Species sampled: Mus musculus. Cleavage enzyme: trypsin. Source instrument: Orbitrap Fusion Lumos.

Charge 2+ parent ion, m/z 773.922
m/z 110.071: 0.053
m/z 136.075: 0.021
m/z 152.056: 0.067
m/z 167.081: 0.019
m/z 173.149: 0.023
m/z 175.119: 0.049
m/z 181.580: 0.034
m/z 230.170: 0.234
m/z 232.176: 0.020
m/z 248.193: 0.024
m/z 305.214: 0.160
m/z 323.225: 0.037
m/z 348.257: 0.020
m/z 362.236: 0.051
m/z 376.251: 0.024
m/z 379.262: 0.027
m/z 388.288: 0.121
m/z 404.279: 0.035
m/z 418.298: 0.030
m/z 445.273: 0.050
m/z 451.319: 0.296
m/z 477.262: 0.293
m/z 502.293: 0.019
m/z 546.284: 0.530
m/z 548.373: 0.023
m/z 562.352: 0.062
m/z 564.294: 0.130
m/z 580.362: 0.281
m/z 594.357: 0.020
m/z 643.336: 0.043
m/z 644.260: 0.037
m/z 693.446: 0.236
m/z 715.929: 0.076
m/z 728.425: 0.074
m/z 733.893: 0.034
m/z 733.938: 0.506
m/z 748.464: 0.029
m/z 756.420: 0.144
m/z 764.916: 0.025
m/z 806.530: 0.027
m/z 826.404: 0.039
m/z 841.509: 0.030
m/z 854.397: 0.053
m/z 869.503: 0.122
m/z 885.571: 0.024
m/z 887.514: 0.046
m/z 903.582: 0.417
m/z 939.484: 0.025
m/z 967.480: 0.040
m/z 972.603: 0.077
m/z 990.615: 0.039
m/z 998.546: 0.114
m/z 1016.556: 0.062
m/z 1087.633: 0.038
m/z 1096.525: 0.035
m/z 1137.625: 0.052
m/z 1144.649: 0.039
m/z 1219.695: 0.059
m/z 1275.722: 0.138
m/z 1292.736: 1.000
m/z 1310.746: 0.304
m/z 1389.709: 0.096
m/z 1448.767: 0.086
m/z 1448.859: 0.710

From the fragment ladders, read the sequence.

Precursor record: m/z 773.922 | charge 2+ | neutral mass 1545.829 Da.

In the y series, reading runs from the C-terminus and begins at water plus a proton (19.018):
y1 451.319: +432.301 = K(+304.21)
y2 580.362: +129.043 = E
y3 693.446: +113.084 = L/I
y4 806.530: +113.084 = L/I
y5 903.582: +97.052 = P
End of the y ladder to MH+: 643.25 = a stretch that the mass alone does not identify

b ions read from the N-terminal end; the starting point is a proton (1.007):
b1 362.236: +361.229 = G with the terminal +304.21
b2 477.262: +115.026 = D
b3 644.260: +166.998 = S(+79.97)
b5 854.397: +210.137 = perhaps L/I + P (order unknown)
b6 967.480: +113.083 = L/I
b7 1096.525: +129.045 = E
The last b ion falls 432.30 short of MH+ minus water, which corresponds to K(+304.21)

The matched peptide reads (tmtpro)-GDS(ph)PIIEK(tmtpro) and has a calculated mass of 1545.830 Da. The mass differences alone cannot distinguish L from I.

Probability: 0.99
Annotated peaks: [(451.32, "y1"), (580.36, "y2"), (693.45, "y3"), (806.53, "y4"), (903.58, "y5"), (362.24, "b1"), (477.26, "b2"), (644.26, "b3"), (854.40, "b5"), (967.48, "b6"), (1096.53, "b7"), (562.35, "y2-H2O"), (885.57, "y5-H2O"), (972.60, "y6-H3PO4"), (1087.63, "y7-H3PO4"), (546.28, "b3-H3PO4"), (643.34, "b4-H3PO4"), (756.42, "b5-H3PO4"), (869.50, "b6-H3PO4"), (998.55, "b7-H3PO4"), (826.40, "a5"), (939.48, "a6"), (764.92, "p-H2O(2+)"), (305.21, "cleaved tag")]